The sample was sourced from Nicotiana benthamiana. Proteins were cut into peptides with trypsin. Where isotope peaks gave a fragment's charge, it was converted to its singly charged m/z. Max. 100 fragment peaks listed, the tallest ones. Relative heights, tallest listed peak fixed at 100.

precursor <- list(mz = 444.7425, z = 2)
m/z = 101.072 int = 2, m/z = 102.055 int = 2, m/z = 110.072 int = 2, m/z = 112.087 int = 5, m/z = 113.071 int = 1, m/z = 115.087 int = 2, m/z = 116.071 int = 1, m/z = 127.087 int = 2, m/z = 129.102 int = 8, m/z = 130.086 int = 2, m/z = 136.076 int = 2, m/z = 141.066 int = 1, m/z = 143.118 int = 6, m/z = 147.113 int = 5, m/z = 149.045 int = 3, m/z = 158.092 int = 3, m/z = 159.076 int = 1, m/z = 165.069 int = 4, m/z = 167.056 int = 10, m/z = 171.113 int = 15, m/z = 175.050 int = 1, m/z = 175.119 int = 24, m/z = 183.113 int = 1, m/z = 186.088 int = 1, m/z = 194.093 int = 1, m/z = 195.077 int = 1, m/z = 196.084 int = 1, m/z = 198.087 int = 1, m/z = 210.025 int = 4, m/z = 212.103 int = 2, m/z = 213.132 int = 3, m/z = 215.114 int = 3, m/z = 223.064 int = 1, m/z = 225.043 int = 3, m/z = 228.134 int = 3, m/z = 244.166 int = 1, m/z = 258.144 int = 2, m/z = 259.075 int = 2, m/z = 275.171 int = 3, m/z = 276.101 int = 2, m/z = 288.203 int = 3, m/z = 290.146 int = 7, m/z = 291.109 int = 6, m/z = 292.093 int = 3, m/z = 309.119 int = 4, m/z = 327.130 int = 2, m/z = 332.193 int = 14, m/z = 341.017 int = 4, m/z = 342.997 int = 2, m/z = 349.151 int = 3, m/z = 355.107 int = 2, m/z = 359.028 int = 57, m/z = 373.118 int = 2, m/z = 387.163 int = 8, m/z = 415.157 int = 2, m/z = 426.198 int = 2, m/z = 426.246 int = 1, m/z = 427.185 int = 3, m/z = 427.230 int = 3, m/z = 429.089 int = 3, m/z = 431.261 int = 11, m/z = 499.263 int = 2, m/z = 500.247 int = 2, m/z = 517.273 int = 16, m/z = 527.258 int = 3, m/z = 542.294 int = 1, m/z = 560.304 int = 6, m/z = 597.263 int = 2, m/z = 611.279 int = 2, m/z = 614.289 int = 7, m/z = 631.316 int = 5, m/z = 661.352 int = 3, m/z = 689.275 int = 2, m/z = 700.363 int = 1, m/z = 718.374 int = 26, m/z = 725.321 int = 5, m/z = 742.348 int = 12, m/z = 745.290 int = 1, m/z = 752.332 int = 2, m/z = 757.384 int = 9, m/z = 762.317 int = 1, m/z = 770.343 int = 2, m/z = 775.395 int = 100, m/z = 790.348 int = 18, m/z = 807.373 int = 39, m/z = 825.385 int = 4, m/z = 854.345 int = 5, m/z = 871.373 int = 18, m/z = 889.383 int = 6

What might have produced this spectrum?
{"IGGTEVGQK": 0.99}

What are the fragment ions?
{"y1": 147.11, "y2": 275.17, "y3": 332.19, "y4": 431.26, "y5": 560.30, "y6": 661.35, "y7": 718.37, "y8": 775.40, "b2": 171.11, "b3": 228.13, "y1-H2O": 129.10, "y1-NH3": 130.09, "y2-NH3": 258.14, "y5-H2O": 542.29, "y7-H2O": 700.36, "y8-H2O": 757.38, "a2": 143.12, "imm(Q)": 101.07, "imm(E)": 102.06}

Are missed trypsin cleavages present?
No missed cleavages.